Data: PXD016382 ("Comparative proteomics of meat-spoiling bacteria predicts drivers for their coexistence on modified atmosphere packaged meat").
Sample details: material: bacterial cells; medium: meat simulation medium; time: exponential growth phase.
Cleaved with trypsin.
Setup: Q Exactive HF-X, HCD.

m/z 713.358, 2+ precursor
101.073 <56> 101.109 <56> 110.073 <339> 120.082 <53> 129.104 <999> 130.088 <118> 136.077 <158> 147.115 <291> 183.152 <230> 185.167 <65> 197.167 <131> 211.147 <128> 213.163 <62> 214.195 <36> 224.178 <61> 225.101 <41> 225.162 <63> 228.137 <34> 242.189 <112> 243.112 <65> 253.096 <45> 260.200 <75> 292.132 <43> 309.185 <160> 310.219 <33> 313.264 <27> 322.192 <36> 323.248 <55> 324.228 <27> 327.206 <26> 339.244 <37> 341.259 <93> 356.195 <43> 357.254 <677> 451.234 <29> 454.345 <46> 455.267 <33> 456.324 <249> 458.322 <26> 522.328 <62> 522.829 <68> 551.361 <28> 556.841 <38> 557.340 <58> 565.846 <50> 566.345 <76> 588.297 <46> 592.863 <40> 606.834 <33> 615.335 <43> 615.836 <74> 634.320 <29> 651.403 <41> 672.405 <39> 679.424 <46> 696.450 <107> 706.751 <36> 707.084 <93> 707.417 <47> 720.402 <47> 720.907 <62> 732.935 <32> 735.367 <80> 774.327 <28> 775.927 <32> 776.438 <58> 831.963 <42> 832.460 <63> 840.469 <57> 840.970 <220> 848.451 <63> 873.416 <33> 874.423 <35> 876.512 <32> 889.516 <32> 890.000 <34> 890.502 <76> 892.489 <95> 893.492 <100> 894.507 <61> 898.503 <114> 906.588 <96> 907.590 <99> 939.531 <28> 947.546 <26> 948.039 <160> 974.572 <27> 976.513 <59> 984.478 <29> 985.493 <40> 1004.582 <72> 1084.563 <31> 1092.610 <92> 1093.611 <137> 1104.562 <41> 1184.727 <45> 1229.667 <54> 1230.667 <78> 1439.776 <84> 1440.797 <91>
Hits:
1. SAYQQIFHEFR 0.90
Modifications: none; Elemental formula: C66H92N18O18; Calculated mass: 1424.6837 Da; Order taken from the database: S1-A2, F10-R11
Peak labels: 101.073 imm(Q) | 110.073 imm(H) | 120.082 imm(F) | 136.077 imm(Y) | 322.192 y2 | 451.234 y3 | 588.297 y4 | 634.320 y9++ | 735.367 y5 | 848.451 y6 | 976.513 y7 | 1104.562 y8